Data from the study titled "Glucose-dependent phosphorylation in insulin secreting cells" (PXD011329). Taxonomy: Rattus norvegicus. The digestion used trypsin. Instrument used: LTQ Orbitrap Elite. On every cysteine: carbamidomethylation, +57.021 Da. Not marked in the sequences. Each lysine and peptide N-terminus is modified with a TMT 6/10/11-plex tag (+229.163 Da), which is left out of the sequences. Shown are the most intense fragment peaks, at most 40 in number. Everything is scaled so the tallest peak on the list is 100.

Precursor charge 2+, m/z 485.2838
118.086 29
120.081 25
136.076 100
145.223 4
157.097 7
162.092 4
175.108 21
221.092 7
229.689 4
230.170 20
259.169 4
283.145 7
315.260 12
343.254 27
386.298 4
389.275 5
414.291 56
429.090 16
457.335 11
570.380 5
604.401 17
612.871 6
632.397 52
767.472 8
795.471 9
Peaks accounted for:
- immonium Y, 136.076
- b2, 414.291
- b4, 632.397
- y1, 118.086
- b1, 343.254
- immonium F, 120.081
- y2, 175.108
- cleaved tag, 230.170
- a4, 604.401
- a1, 315.260
- a3, 457.335
- y2-H2O, 157.097
- int. YG, 221.092
- a2, 386.298
Best hit: LAAFYGV (0.99)
Mods: only the fixed ones; Molecular formula: C45[13C]4H73N8[15N]O11; Theoretical neutral mass: 968.5534 Da; Error: -0.4 ppm; Intensity explained: 84%; Bond coverage: 5 of 6; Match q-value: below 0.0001; Measured neutral mass: 968.553 Da